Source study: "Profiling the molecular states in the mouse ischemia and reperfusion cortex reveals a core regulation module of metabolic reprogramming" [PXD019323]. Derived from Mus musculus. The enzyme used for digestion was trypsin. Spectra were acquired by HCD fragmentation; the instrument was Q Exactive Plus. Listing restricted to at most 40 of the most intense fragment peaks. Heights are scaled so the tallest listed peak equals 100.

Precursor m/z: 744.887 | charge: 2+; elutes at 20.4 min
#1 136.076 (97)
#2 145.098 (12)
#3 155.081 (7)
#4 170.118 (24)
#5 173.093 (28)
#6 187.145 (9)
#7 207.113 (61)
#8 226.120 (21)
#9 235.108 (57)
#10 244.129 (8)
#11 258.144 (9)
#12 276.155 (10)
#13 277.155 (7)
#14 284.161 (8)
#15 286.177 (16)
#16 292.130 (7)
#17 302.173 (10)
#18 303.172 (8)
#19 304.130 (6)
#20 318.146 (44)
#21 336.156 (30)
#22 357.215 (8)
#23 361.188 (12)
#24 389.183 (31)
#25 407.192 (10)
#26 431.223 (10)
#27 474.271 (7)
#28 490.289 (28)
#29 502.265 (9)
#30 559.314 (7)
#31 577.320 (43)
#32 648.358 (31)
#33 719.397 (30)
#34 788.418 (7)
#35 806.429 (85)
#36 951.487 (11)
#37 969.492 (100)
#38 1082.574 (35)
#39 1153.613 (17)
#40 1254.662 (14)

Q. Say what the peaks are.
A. 276.155: y2, 490.289: y3, 577.320: y4, 648.358: y5, 719.397: y6, 806.429: y7, 969.492: y8, 1082.574: y9, 1153.613: y10, 1254.662: y11, 235.108: b2, 336.156: b3, 407.192: b4, 258.144: y2-H2O, 559.314: y4-H2O, 788.418: y7-H2O, 951.487: y8-H2O, 318.146: b3-H2O, 389.183: b4-H2O, 502.265: b5-H2O, 207.113: a2, 145.098: internal AT-CO, 155.081: internal AT-H2O, 173.093: internal AT, 226.120: internal ATA-H2O, 244.129: internal ATA, 277.155: internal LY, 284.161: internal SK(hib)-H2O, 286.177: internal TAL, 302.173: internal SK(hib), 357.215: internal ATAL, 136.076: immonium Y

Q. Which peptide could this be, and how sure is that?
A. YATALYSAASK(hib)EK (highly likely, 90%)

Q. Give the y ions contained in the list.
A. y2, y3, y4, y5, y6, y7, y8, y9, y10 and y11.

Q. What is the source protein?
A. ATP synthase peripheral stalk subunit OSCP, mitochondrial (Atp5po, Q9DB20), residues 41 to 53.

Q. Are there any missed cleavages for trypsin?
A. Zero.